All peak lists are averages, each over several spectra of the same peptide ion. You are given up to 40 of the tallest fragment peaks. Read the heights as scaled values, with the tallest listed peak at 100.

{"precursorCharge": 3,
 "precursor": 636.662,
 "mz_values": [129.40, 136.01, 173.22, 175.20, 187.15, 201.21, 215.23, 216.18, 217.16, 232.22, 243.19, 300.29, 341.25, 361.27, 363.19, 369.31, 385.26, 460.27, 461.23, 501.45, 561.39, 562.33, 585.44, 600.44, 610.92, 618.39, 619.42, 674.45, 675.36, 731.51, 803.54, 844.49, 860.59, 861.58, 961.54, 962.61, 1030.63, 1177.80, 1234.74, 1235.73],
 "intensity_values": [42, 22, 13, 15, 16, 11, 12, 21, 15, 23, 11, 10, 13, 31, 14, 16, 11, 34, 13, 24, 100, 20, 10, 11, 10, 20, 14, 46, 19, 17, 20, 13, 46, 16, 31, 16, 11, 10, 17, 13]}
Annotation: 175.20 y1; 232.22 y2; 361.27 y3; 561.39 y5; 674.45 y6; 803.54 y7; 860.59 y8; 961.54 y9; 216.18 b2; 363.19 b3; 618.39 b6; 731.51 b7; 1234.74 b12; 215.23 y2-NH3; 600.44 b6-H2O; 1030.63 b10-H2O; 460.27 y4 or b4; 562.33 y5 iso1; 675.36 y6 iso1; 861.58 y8 iso1; 962.61 y9 iso1; 1235.73 b12 iso1
Candidate: SKFPSAISETGEITVEGR - 0.99
Mods: none | Formula: C82H134N22O30 | Theoretical neutral mass: 1906.9636 Da | Intensity explained: 67% | Order not fixed by the main ion series: S1-K2, P4-A6, S8-E9, T14-V15

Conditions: The sample material stems from Zea mays. For these spectra the fragmentation method was HCD. Fragments were measured at unit resolution, so match them within 0.5 m/z.